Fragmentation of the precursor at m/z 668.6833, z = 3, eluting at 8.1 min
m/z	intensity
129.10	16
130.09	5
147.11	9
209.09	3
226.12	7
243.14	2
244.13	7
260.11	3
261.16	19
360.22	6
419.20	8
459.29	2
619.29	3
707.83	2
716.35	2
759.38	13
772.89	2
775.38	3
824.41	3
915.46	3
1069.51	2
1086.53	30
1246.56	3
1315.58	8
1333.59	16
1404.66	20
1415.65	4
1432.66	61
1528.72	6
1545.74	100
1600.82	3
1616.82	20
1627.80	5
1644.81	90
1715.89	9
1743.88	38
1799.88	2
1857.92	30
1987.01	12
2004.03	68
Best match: RFDAERPVDC[+57.0215]SVIVVNK
Certainty: firm
Mods: carbamidomethylation on C10; Intensity explained: 92%; Bonds covered: 11 of 16
Fragment annotation:
129.10	16	y1-H2O
130.09	5	y1-NH3
147.11	9	y1
209.09	3	?
226.12	7	?
243.14	2	y2-H2O
244.13	7	y2-NH3
260.11	3	?
261.16	19	y2
360.22	6	y3
419.20	8	b3
459.29	2	y4
619.29	3	b5
707.83	2	b12-H2O++
716.35	2	?
759.38	13	?
772.89	2	?
775.38	3	b6
824.41	3	?
915.46	3	y16-H2O++
1069.51	2	b9-NH3
1086.53	30	b9
1246.56	3	b10
1315.58	8	b11-H2O
1333.59	16	b11
1404.66	20	a12
1415.65	4	?
1432.66	61	b12
1528.72	6	b13-NH3
1545.74	100	b13
1600.82	3	?
1616.82	20	a14
1627.80	5	b14-NH3
1644.81	90	b14
1715.89	9	a15
1743.88	38	b15
1799.88	2	?
1857.92	30	b16
1987.01	12	?
2004.03	68	precursor

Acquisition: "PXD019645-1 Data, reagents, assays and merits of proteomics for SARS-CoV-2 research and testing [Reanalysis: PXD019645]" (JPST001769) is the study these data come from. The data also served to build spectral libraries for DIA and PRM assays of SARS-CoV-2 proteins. The sample was digested using trypsin. Run on Orbitrap Fusion Lumos.